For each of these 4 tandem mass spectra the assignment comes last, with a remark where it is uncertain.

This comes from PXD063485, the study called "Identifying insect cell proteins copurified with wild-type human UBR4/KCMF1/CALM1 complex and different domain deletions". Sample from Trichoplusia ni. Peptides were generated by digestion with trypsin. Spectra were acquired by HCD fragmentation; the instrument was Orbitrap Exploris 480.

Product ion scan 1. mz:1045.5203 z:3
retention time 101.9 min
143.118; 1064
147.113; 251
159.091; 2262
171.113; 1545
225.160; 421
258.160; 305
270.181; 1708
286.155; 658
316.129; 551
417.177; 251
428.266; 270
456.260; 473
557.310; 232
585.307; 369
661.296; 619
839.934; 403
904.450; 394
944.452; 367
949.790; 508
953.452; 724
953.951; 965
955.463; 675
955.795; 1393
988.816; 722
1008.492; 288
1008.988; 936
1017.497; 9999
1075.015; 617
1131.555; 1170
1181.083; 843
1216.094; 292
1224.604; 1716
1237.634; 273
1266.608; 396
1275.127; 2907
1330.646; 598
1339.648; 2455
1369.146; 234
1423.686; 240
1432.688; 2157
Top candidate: GLVWETSVLDPEEGIRFRGMSIPEC(cam)QK selected as M+1
Posterior probability: 99%
Elemental formula: C137H217N37O43S2
Calculated mass: 3132.5372 Da
Labelled peaks:
a2	143.118
y1	147.113
imm W	159.091
b2	171.113
internal VW-CO	258.160
b3	270.181
internal VW	286.155
internal WE	316.129
internal WET	417.177
a4	428.266
b4	456.260
a5	557.310
b5	585.307
y5	661.296
y14^2	839.934
y15^2	904.450
y24^3	955.463
y24^3 isotope	955.795
y17-H2O^2	1008.492
y17-NH3^2	1008.988
y17^2	1017.497
y18^2	1075.015
y19^2	1131.555
y20^2	1181.083
y21-NH3^2	1216.094
y21^2	1224.604
y22-NH3^2	1266.608
y22^2	1275.127
y23-H2O^2	1330.646
y23^2	1339.648
y24-H2O^2	1423.686
y24^2	1432.688

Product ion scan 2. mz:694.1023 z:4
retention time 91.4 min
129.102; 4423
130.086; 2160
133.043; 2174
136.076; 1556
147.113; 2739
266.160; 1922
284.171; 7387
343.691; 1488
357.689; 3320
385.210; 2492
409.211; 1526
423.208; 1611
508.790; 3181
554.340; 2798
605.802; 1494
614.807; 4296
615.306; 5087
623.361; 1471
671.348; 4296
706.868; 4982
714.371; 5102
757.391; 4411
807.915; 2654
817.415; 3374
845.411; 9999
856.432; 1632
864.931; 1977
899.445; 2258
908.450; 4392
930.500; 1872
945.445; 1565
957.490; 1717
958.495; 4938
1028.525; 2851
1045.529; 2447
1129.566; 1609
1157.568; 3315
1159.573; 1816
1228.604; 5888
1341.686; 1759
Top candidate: VQRAVC(cam)MLSNTTAIAEAW(diox)ARLDHK
Posterior probability: 85%
Elemental formula: C117H193N37O37S2
Calculated mass: 2772.3800 Da
Error: +0.1 ppm
Labelled peaks:
y1-H2O	129.102
y1-NH3	130.086
imm C(cam)	133.043
y1	147.113
y2-H2O	266.160
y2	284.171
b6^2	357.689
internal AIAE	385.210
b7^2	423.208
b5	554.340
y10-H2O^2	605.802
y10^2	614.807
y10^2 isotope	615.306
y11^2	671.348
y12^2	706.868
b6	714.371
y13^2	757.391
y14^2	807.915
a7	817.415
b7	845.411
y15^2	864.931
y16-H2O^2	899.445
y16^2	908.450
a8	930.500
y7	957.490
b8	958.495
y8	1028.525
b9	1045.529
y9	1157.568
b10	1159.573
y10	1228.604
y11	1341.686

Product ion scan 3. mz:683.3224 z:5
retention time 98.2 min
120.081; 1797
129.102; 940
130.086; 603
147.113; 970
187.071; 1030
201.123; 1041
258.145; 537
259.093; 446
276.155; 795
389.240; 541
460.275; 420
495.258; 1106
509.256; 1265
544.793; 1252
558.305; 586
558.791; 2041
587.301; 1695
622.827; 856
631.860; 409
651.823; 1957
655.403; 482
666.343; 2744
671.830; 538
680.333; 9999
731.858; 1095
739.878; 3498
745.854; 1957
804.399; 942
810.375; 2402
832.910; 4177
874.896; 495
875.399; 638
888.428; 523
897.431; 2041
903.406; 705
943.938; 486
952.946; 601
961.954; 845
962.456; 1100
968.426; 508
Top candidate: (cam)-RAFVHWYVGEGMEEGEFSEAREDLAALEK
Posterior probability: 35%
Not ruled out: RAFVH(cam)WYVGEGMEEGEFSEAREDLAALEK, 35%
Localization is not certain.
Labelled peaks under the best match:
imm F	120.081
y1-H2O	129.102
y1-NH3	130.086
y1	147.113
internal GE	187.071
y2-H2O	258.145
internal EE	259.093
y2	276.155
y3	389.240
y4	460.275
b7^2	509.256
y10^2	558.305
b8^2	558.791
b9^2	587.301
y11^2	622.827
b10^2	651.823
y12^2	666.343
b11^2	680.333
y13^2	739.878
b12^2	745.854
y14^2	804.399
b13^2	810.375
y15^2	832.910
b14^2	874.896
b14^2 isotope	875.399
y16-H2O^2	888.428
y16^2	897.431
b15^2	903.406
y17-H2O^2	952.946
y17^2	961.954
y17^2 isotope	962.456

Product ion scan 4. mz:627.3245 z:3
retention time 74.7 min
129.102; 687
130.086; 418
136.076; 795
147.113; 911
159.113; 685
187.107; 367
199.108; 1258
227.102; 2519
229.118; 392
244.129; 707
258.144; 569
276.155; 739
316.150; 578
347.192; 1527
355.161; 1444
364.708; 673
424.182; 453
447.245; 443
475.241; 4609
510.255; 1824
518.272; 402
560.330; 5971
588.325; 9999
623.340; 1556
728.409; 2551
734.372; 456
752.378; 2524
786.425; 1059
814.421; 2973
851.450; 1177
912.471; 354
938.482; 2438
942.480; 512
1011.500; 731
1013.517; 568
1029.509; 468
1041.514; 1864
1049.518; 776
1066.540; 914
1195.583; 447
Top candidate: (cam)-RFNIPEQSVELYAEK
Posterior probability: 70%
Labelled peaks:
y1-H2O	129.102
y1-NH3	130.086
imm Y	136.076
y1	147.113
internal SV-CO	159.113
internal SV	187.107
internal PE-CO	199.108
internal PE	227.102
b3-H2O^2	229.118
y2-H2O	258.144
y2	276.155
internal SVE	316.150
y3	347.192
internal PEQ	355.161
a3	447.245
b3	475.241
y4	510.255
a4	560.330
b4	588.325
y5	623.340
y6-H2O	734.372
y6	752.378
a6	786.425
b6	814.421
y7	851.450
y8	938.482
b7	942.480
b8-H2O	1011.500
b8	1029.509
y9-NH3	1049.518
y9	1066.540
y10	1195.583